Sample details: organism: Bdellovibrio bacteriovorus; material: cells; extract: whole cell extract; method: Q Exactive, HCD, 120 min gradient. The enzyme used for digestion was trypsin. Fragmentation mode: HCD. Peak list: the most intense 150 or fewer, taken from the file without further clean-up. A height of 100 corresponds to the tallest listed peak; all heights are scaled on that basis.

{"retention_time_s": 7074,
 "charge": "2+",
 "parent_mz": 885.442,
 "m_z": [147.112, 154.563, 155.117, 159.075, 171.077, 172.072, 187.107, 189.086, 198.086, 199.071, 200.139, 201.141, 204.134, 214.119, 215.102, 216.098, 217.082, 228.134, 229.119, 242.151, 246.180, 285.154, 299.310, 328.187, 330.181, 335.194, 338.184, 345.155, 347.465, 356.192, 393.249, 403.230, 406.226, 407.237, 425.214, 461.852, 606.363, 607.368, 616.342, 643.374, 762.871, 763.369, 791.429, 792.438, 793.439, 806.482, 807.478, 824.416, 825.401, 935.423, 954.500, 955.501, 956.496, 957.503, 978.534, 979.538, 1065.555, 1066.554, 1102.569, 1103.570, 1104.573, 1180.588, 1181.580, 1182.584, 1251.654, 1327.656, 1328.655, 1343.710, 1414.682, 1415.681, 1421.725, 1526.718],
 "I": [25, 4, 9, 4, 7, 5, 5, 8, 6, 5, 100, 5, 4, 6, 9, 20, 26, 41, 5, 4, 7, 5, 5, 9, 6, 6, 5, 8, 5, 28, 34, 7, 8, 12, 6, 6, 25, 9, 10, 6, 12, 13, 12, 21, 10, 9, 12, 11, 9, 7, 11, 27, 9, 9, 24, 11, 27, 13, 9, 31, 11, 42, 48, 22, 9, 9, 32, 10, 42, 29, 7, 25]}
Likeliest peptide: NIQSFN(+0.98)SGDTVNVFVK - very high
Molecular formula: C78H120N20O27 | Calculated mass: 1768.8632 Da | Intensity explained: 55% | Bond coverage: 11 of 15 | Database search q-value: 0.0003 | Protein match: Large ribosomal subunit protein bL19 (rplS, Q6ML99) | Residues: 19-34 | Neutral mass: 1768.869 Da
Interpreted peaks:
y1 147.11
int DT-28 189.09
int QS-18 198.09
int DT-18 199.07
a2 200.14
a2 iso1 201.14
int VN 214.12
int QS 216.10
int DT 217.08
b2 228.13
int IQ 242.15
y2 246.18
b3-18 338.18
b3 356.19
y3 393.25
b4-18 425.21
y5 606.36
y5 iso1 607.37
y14-18^2 762.87
y14-17^2 763.37
y7 806.48
y9 978.53
y9 iso1 979.54
y10 1065.56
y10 iso1 1066.55
y11 1180.59
y12 1327.66
y13 1414.68
y13 iso1 1415.68